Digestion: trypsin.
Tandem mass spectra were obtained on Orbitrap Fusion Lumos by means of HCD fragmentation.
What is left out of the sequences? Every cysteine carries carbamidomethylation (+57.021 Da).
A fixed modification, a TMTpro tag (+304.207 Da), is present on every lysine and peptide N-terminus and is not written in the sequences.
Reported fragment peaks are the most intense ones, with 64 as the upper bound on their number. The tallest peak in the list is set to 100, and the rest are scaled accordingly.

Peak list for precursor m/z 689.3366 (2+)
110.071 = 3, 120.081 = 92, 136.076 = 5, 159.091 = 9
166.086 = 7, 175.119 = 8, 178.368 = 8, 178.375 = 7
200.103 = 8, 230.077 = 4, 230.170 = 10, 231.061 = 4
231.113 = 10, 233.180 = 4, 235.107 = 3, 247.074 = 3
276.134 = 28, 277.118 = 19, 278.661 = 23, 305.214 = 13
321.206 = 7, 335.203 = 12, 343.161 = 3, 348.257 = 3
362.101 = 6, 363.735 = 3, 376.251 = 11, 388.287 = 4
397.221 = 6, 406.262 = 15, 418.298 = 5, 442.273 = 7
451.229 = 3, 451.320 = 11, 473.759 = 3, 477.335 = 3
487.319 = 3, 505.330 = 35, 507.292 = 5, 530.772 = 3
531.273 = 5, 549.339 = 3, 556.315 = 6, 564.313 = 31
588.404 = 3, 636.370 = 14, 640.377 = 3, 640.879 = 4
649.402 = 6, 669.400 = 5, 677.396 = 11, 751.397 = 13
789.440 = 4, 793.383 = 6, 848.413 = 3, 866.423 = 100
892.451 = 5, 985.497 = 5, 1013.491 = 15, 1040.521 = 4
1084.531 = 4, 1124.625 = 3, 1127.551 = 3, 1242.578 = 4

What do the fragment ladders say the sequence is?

Precursor at m/z 689.3366 and 2+, hence neutral mass 1376.659 Da.

In the b series, reading runs from the N-terminus and begins at a proton (1.007):
b1 406.262: +405.255 = T with the terminal +304.21
b2 505.330: +99.068 = V
b3 636.370: +131.040 = M
b4 751.397: +115.027 = D
b5 866.423: +115.026 = D
b6 1013.491: +147.068 = F
b7 1084.531: +71.040 = A
Gap between the last b ion and the whole peptide (MH+, less water): 275.12 = perhaps F + Q (order unknown)

These singly charged ions give only part of the sequence: TVMDDFA(275.12 Da).

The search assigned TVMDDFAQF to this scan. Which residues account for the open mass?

- QF: calculated 275.127, observed 275.12
Calculated mass 1376.661 Da; observed 1376.659 Da.

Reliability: high, 99%
Fragment assignments: 120.081 immonium F, 166.086 y1, 200.103 internal AQ, 231.061 internal DD, 247.074 internal MD, 276.134 y2-H2O, 277.118 y2-NH3, 305.214 cleaved tag, 362.101 internal MDD, 406.262 b1, 477.335 a2, 487.319 b2-H2O, 505.330 b2, 636.370 b3, 751.397 b4, 848.413 b5-H2O, 866.423 b5, 985.497 a6, 1013.491 b6, 1084.531 b7